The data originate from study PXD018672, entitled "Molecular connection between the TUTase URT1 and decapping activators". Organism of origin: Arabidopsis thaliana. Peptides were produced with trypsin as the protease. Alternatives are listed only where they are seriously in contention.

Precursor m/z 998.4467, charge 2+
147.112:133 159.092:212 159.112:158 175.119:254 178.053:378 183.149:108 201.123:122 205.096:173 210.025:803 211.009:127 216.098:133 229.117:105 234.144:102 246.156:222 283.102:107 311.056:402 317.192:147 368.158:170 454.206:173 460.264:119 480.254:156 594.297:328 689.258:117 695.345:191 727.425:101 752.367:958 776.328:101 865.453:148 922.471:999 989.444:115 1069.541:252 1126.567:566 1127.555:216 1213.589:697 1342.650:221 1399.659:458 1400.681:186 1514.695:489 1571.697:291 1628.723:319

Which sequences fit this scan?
{"FGYGGN(deam)GESGFGLGTGGYAAR": "high, 98%"}

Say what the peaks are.
175.12 = y_1, 246.16 = y_2, 317.19 = y_3, 480.25 = y_4, 594.30 = y_6, 695.35 = y_7, 752.37 = y_8, 865.45 = y_9, 922.47 = y_10, 1069.54 = y_11, 1126.57 = y_12, 1213.59 = y_13, 1342.65 = y_14, 1399.66 = y_15, 1514.70 = y_16, 1571.70 = y_17, 1628.72 = y_18, 205.10 = b_2, 368.16 = b_3, 989.44 = p-18(2+), 216.10 = GTG internal

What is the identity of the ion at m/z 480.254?
m/z 480.254 corresponds to y_4, i.e. the last 4 residues (YAAR), charge 1+.

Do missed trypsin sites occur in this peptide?
None present.

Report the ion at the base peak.
m/z 922.471 = y_10; the last 10 residues (GLGTGGYAAR), charge 1+.

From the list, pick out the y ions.
y1, y2, y3, y4, y6, y7, y8, y9, y10, y11, y12, y13, y14, y15, y16, y17 and y18.